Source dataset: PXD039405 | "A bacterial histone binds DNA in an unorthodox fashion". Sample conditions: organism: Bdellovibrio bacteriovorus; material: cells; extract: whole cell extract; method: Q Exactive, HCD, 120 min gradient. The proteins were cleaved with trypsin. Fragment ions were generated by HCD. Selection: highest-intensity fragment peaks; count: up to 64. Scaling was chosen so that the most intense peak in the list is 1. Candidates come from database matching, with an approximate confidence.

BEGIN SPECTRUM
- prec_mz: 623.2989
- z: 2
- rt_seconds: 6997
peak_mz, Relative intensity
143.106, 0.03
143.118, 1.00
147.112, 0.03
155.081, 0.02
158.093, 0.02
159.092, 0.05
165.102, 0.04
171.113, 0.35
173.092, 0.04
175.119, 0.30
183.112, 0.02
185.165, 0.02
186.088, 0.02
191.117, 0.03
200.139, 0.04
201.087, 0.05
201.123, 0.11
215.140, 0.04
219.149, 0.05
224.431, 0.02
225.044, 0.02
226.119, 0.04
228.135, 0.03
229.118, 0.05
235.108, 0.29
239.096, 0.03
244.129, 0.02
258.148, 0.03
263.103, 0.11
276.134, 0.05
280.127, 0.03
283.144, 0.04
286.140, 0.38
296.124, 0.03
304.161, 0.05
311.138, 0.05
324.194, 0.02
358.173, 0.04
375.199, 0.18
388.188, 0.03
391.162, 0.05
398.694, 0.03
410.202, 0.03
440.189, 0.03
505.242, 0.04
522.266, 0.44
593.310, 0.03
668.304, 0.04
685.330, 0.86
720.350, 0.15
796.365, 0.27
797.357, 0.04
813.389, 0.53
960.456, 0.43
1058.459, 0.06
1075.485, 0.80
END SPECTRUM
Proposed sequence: GIDFQYFAER (prob. 0.99)
Precursor mass error: +0.5 ppm
Matched intensity: 87%
From protein: Cation tolerance protein CutA (B9G79_10525, A0A1Z3N920)
Order not shown by the fragments: G1-I2
Fragment ions: 143.118 = a2 | 158.093 = y1-NH3 | 171.113 = b2 | 173.092 = int AE-CO | 175.119 = y1 | 201.087 = int AE | 201.123 = int ID-CO | 229.118 = int ID | 235.108 = int DF-CO | 258.148 = a3 | 263.103 = int DF | 276.134 = int FQ | 283.144 = int YF-CO | 286.140 = b3 | 304.161 = y2 | 311.138 = int YF | 358.173 = y3-NH3 | 375.199 = y3 | 391.162 = int DFQ | 505.242 = y4-NH3 | 522.266 = y4 | 668.304 = y5-NH3 | 685.330 = y5 | 796.365 = y6-NH3 | 813.389 = y6 | 960.456 = y7 | 1058.459 = y8-NH3 | 1075.485 = y8